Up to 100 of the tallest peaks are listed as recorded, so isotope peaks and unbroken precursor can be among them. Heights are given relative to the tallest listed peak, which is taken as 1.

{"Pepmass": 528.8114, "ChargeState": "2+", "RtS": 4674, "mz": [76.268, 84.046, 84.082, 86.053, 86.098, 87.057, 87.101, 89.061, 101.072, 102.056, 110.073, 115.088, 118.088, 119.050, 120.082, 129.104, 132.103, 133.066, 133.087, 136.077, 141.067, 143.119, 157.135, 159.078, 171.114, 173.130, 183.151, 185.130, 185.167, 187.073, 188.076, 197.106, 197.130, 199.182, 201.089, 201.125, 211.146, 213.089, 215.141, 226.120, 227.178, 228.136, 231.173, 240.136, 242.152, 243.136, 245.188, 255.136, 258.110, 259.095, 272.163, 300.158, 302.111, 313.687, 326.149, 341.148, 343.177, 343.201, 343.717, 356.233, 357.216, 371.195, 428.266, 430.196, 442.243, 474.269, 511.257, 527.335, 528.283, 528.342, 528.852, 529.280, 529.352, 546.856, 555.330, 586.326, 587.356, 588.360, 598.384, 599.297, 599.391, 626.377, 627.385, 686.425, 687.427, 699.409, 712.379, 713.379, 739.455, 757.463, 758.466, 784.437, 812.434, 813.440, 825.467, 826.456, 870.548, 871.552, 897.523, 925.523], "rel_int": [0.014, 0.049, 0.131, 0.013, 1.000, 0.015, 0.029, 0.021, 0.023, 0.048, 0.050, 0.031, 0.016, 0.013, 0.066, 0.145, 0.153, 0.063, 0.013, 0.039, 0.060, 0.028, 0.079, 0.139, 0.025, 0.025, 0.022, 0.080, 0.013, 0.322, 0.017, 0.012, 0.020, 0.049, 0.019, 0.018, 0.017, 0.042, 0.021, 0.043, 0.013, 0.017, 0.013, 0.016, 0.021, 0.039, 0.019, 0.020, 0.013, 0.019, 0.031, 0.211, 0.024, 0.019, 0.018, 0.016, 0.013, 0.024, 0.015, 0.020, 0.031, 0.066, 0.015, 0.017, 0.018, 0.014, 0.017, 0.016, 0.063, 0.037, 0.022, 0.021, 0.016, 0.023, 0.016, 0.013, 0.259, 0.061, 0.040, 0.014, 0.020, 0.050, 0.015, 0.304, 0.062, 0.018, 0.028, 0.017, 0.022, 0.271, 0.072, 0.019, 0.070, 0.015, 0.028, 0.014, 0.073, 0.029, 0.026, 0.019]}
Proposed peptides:
1. GELAVGREIL | 99%
Modifications: none
Error: +10.2 ppm
Share of listed intensity explained: 68%
Protein: Mitogen-activated protein kinase kinase kinase 1 (MAP3K1, Q13233)
Position in protein: 715-724
Protein's organism: Homo sapiens
Observed mass: 1055.608 Da
Peak assignments: 84.046 (E-H2O immonium) | 86.098 (L/I immonium) | 87.101 (L/I immonium+i) | 102.056 (E immonium) | 132.103 (y1) | 143.119 (internal AV-CO) | 157.135 (internal LA-CO) | 159.078 (a2) | 171.114 (internal AV) | 185.130 (internal LA) | 187.073 (b2) | 188.076 (b2+i) | 215.141 (internal EL-CO) | 227.178 (y2-H2O) | 228.136 (internal AVG) | 243.136 (internal EL) | 245.188 (y2) | 272.163 (a3) | 300.158 (b3) | 343.177 (internal GRE) | 343.201 (a4) | 343.717 (y6²⁺) | 371.195 (b4) | 442.243 (internal VGRE) | 587.356 (y5) | 588.360 (y5+i) | 686.425 (y6) | 687.427 (y6+i) | 739.455 (y7-H2O) | 757.463 (y7) | 758.466 (y7+i) | 784.437 (a8) | 812.434 (b8) | 813.440 (b8+i) | 870.548 (y8) | 871.552 (y8+i) | 897.523 (a9) | 925.523 (b9)

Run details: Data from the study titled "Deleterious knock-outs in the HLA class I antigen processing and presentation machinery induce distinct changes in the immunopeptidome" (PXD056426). Sample origin: Homo sapiens. The sample: strain: HAP1; material: cultured cells; extract: HLA class I immunopeptides (W6/32 immunoprecipitation). No digest: the peptides were measured without adding a protease. Setup: Q Exactive HF, HCD.